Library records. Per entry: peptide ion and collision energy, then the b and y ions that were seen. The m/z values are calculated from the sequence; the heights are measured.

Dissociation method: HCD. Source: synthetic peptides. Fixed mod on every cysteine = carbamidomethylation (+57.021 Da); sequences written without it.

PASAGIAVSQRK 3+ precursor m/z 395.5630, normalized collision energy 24
[
518.30 [1000] "y4";
544.31 [865] "y11²⁺";
508.80 [810] "y10²⁺";
617.37 [490] "y5";
688.41 [462] "y6";
497.27 [322] "b6";
568.31 [300] "b7";
384.19 [280] "b5";
344.71 [233] "y6²⁺";
309.19 [201] "y5²⁺";
169.10 [177] "b2";
429.76 [152] "y8²⁺";
465.28 [149] "y9²⁺";
259.66 [132] "y4²⁺";
431.27 [116] "y3";
858.52 [58] "y8";
256.13 [51] "b3";
401.25 [35] "y7²⁺";
327.17 [30] "b4";
801.49 [25] "y7";
147.11 [22] "y1";
519.79 [20] "b11²⁺";
303.21 [20] "y2";
667.38 [18] "b8";
929.55 [9] "y9"
]

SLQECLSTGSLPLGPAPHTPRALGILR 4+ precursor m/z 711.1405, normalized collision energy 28
[
833.50 [1000] "y16²⁺";
728.43 [587] "y14²⁺";
556.00 [582] "y16³⁺";
699.92 [523] "y13²⁺";
784.97 [138] "y15²⁺";
615.88 [116] "y11²⁺";
201.12 [103] "b2";
485.96 [103] "y14³⁺";
731.34 [90] "b6";
704.41 [72] "y21³⁺";
466.95 [69] "y13³⁺";
329.18 [67] "b3";
458.22 [60] "b4";
838.46 [55] "y24³⁺";
175.12 [41] "y1";
962.07 [41] "y19²⁺";
795.45 [41] "y23³⁺";
593.70 [38] "y17³⁺";
742.10 [38] "y22³⁺";
675.40 [38] "y20³⁺";
976.44 [35] "b9";
818.37 [34] "b7";
1063.47 [31] "b10";
1056.11 [30] "y21²⁺";
881.15 [25] "y25³⁺";
1176.56 [25] "b11";
919.42 [25] "b8";
973.99 [24] "b19²⁺";
618.26 [21] "b5";
523.65 [19] "y15³⁺";
410.92 [17] "y11³⁺"
]

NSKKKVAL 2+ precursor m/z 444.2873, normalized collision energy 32
[
387.27 [1000] "y7²⁺";
558.40 [885] "y5";
132.10 [881] "y1";
203.14 [833] "y2";
378.74 [738] "b7²⁺";
685.44 [454] "b6"
]

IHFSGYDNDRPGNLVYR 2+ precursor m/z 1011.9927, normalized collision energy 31
[
251.15 [1000] "b2";
818.45 [853] "y7";
602.32 [697] "y10²⁺";
974.55 [659] "y8";
175.12 [613] "y1";
398.22 [553] "b3";
1049.43 [446] "b9";
1203.62 [320] "y10";
820.36 [313] "b7";
886.92 [274] "y15²⁺";
955.45 [216] "y16²⁺";
1205.53 [213] "b10";
487.78 [168] "y8²⁺";
338.18 [162] "y2";
813.39 [123] "y14²⁺";
769.87 [122] "y13²⁺";
437.25 [118] "y3";
843.41 [116] "b15²⁺";
542.27 [105] "b5";
705.34 [89] "b6";
485.25 [79] "b4"
]

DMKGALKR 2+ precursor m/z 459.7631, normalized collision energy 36
[
544.36 [1000] "y5";
672.45 [412] "y6";
175.12 [408] "y1";
336.73 [256] "y6²⁺";
402.25 [58] "y7²⁺";
487.34 [57] "y4";
416.30 [46] "y3"
]

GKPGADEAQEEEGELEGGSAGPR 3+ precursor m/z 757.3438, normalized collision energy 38
[
601.31 [1000] "y7";
730.35 [703] "y8";
843.43 [354] "y9";
186.12 [222] "b2";
1029.50 [215] "y11";
329.19 [179] "y3";
544.28 [165] "y6";
400.23 [114] "y4";
175.12 [89] "y1";
854.40 [78] "b9";
983.44 [71] "b10";
726.34 [68] "b8";
272.17 [59] "y2";
972.47 [57] "y10";
655.30 [54] "b7";
1158.54 [53] "y12";
1112.49 [39] "b11";
526.26 [38] "b6";
301.16 [37] "y7²⁺";
1427.59 [29] "b14";
244.13 [27] "y5²⁺";
1287.58 [27] "y13";
1241.53 [23] "b12";
1416.62 [18] "y14";
1298.55 [18] "b13";
283.18 [18] "b3";
492.23 [11] "b10²⁺";
263.63 [11] "b6²⁺"
]

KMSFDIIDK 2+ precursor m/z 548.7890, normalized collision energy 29
[
837.44 [1000] "y7";
968.48 [870] "y8";
262.14 [476] "y2";
147.11 [273] "y1";
375.22 [206] "y3";
488.31 [204] "y4";
950.47 [203] "b8";
722.35 [189] "b6";
609.27 [157] "b5";
835.44 [132] "b7";
260.14 [122] "b2";
750.40 [117] "y6";
603.33 [77] "y5";
347.17 [33] "b3";
494.24 [19] "b4";
484.74 [8] "y8²⁺"
]

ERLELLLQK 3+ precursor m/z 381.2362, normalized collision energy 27
[
528.28 [1000] "b4";
388.26 [842] "y3";
641.36 [831] "b5";
501.34 [545] "y4";
275.17 [228] "y2";
147.11 [215] "y1";
614.42 [134] "y5";
754.45 [130] "b6";
286.15 [88] "b2";
399.24 [86] "b3";
321.18 [57] "b5²⁺";
251.17 [53] "y4²⁺";
194.63 [47] "y3²⁺";
264.64 [32] "b4²⁺";
506.83 [18] "y8²⁺";
307.72 [15] "y5²⁺"
]

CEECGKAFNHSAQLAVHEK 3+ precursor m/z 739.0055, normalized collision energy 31
[
290.08 [1000] "b2";
895.50 [865] "y8";
982.53 [759] "y9";
413.21 [702] "y3";
963.47 [678] "y17²⁺";
419.12 [534] "b3";
898.95 [527] "y16²⁺";
660.76 [481] "b11²⁺";
852.37 [476] "b15²⁺";
901.90 [441] "b16²⁺";
276.16 [419] "y2";
760.31 [408] "b13²⁺";
696.28 [346] "b12²⁺";
818.93 [344] "y15²⁺";
560.30 [328] "y10²⁺";
512.28 [318] "y4";
824.46 [314] "y7";
583.32 [311] "y5";
696.40 [302] "y6";
816.85 [284] "b14²⁺";
726.37 [283] "y13²⁺";
1119.59 [235] "y10";
617.24 [200] "b10²⁺";
147.11 [192] "y1";
579.15 [167] "b4";
790.42 [92] "y14²⁺";
1096.42 [89] "b9";
835.31 [86] "b7";
970.43 [79] "b17²⁺"
]

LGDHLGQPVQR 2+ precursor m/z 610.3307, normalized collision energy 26
[
684.38 [1000] "y6";
536.28 [623] "b5";
721.36 [445] "b7";
499.30 [438] "y4";
797.46 [431] "y7";
467.76 [406] "y8²⁺";
423.20 [291] "b4";
553.79 [240] "y10²⁺";
525.28 [176] "y9²⁺";
593.30 [124] "b6";
175.12 [112] "y1";
1045.54 [92] "b10";
627.36 [72] "y5";
303.18 [57] "y2";
917.48 [52] "b9"
]

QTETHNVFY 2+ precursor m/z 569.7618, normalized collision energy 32
[
182.08 [1000] "y1";
329.15 [705] "y2";
711.31 [290] "b6";
356.16 [283] "b6²⁺";
810.37 [278] "b7";
405.69 [132] "b7²⁺";
230.11 [59] "b2";
597.26 [50] "b5";
909.41 [29] "y7";
299.14 [28] "b5²⁺";
679.32 [26] "y5";
780.37 [25] "y6"
]